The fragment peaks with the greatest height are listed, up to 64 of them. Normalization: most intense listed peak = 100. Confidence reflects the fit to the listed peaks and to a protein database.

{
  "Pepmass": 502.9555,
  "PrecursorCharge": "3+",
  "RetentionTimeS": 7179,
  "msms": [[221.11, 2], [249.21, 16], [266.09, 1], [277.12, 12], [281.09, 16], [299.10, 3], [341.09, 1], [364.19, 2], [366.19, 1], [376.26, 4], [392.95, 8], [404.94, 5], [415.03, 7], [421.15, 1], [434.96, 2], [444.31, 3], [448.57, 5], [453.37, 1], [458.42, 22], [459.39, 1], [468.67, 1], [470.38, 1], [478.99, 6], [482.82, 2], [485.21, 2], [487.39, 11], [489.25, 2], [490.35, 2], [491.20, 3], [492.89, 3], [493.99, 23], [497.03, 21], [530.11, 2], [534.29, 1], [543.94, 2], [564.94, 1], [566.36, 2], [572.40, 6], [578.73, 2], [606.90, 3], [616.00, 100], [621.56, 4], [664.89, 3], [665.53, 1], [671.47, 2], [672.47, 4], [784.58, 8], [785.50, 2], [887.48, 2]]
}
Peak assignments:
616.00 → y9^2
497.03 → p-H2O^3
249.21 → a2
277.12 → b2
487.39 → y6^2 or y2-H2O
572.40 → y8^2
376.26 → y1
672.47 → y10^2
606.90 → y9-H2O^2
492.89 → b9-H2O^2
364.19 → b3
Peptide call: YLSGIAHFLEK[+229.1629]
How sure: 99%
Formula: C69[13C]4H112N15[15N]O18
Calculated monoisotopic mass: 1505.8445 Da
Error: +0.1 ppm
Explained intensity: 55%
Cleavages seen: 4 of 10
Measured neutral mass: 1505.845 Da
Stretches of unproven order: G4-E10

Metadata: Origin (species): Homo sapiens. Sample details: run type: fraction series; strain: Jurkat; material: cells; health: T-cell acute lymphoblastic leukemia cell line; time: 4 hours; tmt channels: vehicle (DMSO) x3, ALV1 1 µM, ALV2 1 µM; fraction: 16. Proteolysis was carried out with trypsin. How were the spectra acquired? On Orbitrap Fusion Lumos, using CID. The fragment scans are low resolution (about ±0.5 m/z).